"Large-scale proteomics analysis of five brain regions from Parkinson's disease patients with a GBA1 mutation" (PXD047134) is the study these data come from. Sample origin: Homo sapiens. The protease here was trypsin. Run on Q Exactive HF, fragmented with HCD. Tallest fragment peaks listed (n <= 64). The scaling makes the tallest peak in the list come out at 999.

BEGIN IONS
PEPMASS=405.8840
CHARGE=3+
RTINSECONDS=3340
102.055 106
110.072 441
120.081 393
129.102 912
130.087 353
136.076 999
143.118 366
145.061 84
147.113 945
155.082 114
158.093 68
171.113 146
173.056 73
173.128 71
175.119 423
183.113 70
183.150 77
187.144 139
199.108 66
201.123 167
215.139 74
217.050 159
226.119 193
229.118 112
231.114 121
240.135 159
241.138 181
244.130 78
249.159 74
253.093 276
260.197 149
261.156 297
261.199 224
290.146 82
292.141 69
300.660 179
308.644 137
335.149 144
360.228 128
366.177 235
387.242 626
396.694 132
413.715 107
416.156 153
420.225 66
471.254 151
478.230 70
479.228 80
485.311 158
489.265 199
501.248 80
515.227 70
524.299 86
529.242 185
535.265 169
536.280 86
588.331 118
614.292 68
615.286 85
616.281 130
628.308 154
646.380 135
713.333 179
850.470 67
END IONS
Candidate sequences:
- IDHYVVEVNK - almost certain, 99%
Modifications: none; Chemical formula: C55H86N14O17; Monoisotopic mass: 1214.6295 Da; Cleavages seen: 8 of 9; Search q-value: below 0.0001; Source protein: Rabenosyn-5 (RBSN, Q9H1K0); Protein positions: 114-123; Taxon: Homo sapiens; Precursor neutral mass: 1214.630 Da; Order not shown by the fragments: I1-D2
Ion assignments:
102.055  E immonium
110.072  H immonium
129.102  y1-H2O
130.087  y1-NH3
136.076  Y immonium
147.113  y1
201.123  a2
229.118  b2
244.130  y2-NH3
261.156  y2
360.228  y3
366.177  b3
416.156  internal-DHY
471.254  y4-H2O
489.265  y4
501.248  a4
515.227  internal-DHYV
529.242  b4
535.265  b9^2+
588.331  y5
628.308  b5
850.470  y7